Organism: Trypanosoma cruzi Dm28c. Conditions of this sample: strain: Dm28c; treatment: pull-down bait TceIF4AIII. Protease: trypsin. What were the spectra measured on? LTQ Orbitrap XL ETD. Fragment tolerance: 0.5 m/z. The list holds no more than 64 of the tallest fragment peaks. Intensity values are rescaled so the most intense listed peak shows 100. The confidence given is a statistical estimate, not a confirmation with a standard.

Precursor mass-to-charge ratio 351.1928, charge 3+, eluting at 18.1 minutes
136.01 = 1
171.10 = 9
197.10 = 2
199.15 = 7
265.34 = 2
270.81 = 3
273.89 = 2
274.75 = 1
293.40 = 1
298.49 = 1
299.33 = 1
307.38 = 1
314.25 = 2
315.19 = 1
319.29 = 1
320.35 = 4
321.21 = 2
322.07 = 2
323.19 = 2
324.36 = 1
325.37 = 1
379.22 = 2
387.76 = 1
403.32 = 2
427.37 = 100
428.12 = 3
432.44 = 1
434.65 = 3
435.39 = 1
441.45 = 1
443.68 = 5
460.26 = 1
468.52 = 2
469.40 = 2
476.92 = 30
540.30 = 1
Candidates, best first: {"VVDVVHNNR": "very high"}
Mods: none
Formula: C44H74N16O14
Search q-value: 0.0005
Protein: Translationally controlled tumor protein (TCTP) (TCDM_14344, V5DBM6)
Position in protein: 68-76
Taxon: Trypanosoma cruzi
Observed mass: 1050.557 Da
Order taken from the database: D3-V4, H6-R9
Marked peaks: a2 171.10, b2 199.15, y4++ 270.81, y5++ 320.35, y7++ 427.37, y8++ 476.92